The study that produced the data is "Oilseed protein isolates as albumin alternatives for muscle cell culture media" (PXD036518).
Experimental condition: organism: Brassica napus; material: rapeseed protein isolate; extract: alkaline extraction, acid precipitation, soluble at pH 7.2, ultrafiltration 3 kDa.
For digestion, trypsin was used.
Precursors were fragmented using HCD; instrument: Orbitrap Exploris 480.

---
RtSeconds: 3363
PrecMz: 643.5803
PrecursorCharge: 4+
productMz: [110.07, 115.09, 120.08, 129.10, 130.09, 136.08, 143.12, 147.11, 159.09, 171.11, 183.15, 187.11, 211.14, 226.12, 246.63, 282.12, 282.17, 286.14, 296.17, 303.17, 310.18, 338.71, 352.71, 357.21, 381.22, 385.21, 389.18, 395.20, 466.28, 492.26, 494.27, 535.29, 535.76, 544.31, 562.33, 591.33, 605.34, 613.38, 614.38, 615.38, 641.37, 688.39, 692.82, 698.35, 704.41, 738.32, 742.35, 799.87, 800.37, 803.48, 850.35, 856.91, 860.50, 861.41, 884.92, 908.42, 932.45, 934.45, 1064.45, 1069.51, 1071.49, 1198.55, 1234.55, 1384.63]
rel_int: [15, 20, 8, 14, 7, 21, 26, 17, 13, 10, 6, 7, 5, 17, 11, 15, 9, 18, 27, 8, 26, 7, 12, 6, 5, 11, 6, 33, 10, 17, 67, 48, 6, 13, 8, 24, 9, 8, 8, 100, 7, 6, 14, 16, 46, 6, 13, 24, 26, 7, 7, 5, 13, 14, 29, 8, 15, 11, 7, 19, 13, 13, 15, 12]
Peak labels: 147.11 = y1 +K, 310.18 = y2 +Y, 535.29 = y4 +PQ, 698.35 = y5 +Y, 861.41 = y6 +Y, 932.45 = y7 +A, 1069.51 = y8 +H, 1198.55 = y9 +E, 1384.63 = y10 +W, 692.82 = y10++, 742.35 = y11++ +V, 799.87 = y12++ +D, 884.92 = y14++ +GI, 934.45 = y15++ +V, 282.12 = b3 +GSH, 395.20 = b4 +L, 494.27 = b5 +V, 591.33 = b6 +P, 296.17 = b6++, 704.41 = b7 +L, 352.71 = b7++, 803.48 = b8 +V, 860.50 = b9 +G, 129.10 = y1-H2O, 130.09 = y1-NH3, 466.28 = a5, 143.12 = int. GI-CO, 171.11 = int. GI, 183.15 = int. PL-CO, 211.14 = int. PL, 226.12 = int. PQ, 286.14 = int. GID, 385.21 = int. VGID, 389.18 = int. YPQ, 110.07 = immonium H, 136.08 = immonium Y, 159.09 = immonium W, 800.37 = y12++ M+1
ID: GSHLVPLVGIDVWEHAYYPQYK (99%)
Mods: none
Chemical formula: C123H175N29O32
Precursor error: -1.4 ppm
Backbone bonds with an ion: 18 of 21
Species: Brassica napus
Order not shown by the fragments: G1-H3, P19-Q20